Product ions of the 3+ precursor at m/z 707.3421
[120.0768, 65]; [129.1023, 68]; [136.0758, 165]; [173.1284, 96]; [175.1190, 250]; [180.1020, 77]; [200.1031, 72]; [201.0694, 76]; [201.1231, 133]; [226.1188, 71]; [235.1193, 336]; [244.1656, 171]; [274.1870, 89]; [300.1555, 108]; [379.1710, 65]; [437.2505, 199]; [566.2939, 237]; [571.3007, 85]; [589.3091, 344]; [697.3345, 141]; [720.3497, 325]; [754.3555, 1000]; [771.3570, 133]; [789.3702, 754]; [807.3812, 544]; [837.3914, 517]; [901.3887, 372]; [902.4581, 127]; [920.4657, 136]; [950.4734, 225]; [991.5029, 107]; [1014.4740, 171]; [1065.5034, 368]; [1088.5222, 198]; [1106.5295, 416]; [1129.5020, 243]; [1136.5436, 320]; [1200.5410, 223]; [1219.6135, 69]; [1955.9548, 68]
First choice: HPSGPLMSIADLM[Oxidation]GMEYVR - 99%
Monoisotopic mass: 2118.9901 Da
Precursor error: +6.8 ppm
Matched intensity: 91%
Bond coverage: 15 of 18
Protein: Ammonia monooxygenase (MELA_02442, A0A564ZNC4)
Order taken from the database: H1-P2, S3-G4, P5-L6
Interpreted peaks:
y6+: 754.3555
b8-H2O+: 789.3702
b8+: 807.3812
y7-CH4SO+: 837.3914
b11+: 1106.5295
y7+: 901.3887
y9-CH4SO+: 1065.5034
b6+: 589.3091
b2+: 235.1193
b7+: 720.3497
y10-CH4SO+: 1136.5436
y1+: 175.1190
y9+: 1129.5020
y4+: 566.2939
y8-CH4SO+: 950.4734
y10+: 1200.5410
y3+: 437.2505
b11-H2O+: 1088.5222
y8+: 1014.4740
imm. Y: 136.0758
y5+: 697.3345
b9+: 920.4657
int SI: 201.1231
b9-H2O+: 902.4581
int IAD: 300.1555
b10+: 991.5029
int SI-CO: 173.1284
y2+: 274.1870
b6-H2O+: 571.3007
b12+: 1219.6135
b4+: 379.1710

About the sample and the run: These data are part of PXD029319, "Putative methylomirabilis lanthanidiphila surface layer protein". organism=Candidatus Methylomirabilis lanthanidiphila. The sample: material: enriched S-layer patches from bioreactor enrichment culture; medium: nitrite mineral medium with methane; extract: S-layer enrichment (SDS boiling, ultracentrifugation). Cleavage enzyme: trypsin. Instrument: Q Exactive.